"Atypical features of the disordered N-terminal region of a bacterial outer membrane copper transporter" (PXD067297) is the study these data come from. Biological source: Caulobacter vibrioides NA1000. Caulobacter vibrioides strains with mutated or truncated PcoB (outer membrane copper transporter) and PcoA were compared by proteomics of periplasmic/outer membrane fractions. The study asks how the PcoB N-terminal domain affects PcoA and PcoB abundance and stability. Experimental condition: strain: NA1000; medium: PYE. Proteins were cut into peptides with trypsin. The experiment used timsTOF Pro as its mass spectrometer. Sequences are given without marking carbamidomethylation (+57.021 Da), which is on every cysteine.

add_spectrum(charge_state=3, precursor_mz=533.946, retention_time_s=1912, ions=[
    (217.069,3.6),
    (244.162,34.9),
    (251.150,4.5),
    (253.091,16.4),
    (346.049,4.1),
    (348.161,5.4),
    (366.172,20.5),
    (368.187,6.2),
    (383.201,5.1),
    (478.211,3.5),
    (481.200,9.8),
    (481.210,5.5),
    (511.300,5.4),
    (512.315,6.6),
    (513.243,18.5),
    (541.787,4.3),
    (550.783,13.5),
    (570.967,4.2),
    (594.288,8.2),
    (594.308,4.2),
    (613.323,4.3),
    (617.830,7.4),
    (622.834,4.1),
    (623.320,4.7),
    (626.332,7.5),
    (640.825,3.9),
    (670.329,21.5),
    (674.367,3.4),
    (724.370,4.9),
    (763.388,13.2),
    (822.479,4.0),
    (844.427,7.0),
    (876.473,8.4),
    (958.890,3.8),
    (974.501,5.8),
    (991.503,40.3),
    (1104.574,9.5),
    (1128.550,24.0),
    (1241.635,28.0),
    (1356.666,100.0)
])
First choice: DHIFLHLDHLDPK
Est. probability: 99%
Mods: none
Theoretical neutral mass: 1598.8205 Da
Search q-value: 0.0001
Taxon: Caulobacter vibrioides
Precursor neutral mass: 1598.816 Da
Order not shown by the fragments: D1-H2, P12-K13
Peak annotations: 1356.666 is b11 | 991.503 is b8 | 244.162 is y2 | 1241.635 is b10 | 1128.550 is b9 | 366.172 is b3 | 513.243 is b4 | 253.091 is b2 | 763.388 is b6 | 481.200 is internal DHLD | 876.473 is b7 | 626.332 is b5 | 617.830 is y10²⁺ | 974.501 is y8 | 511.300 is internal HIFL | 348.161 is b3-H2O | 724.370 is y6 | 251.150 is internal HI | 674.367 is y11²⁺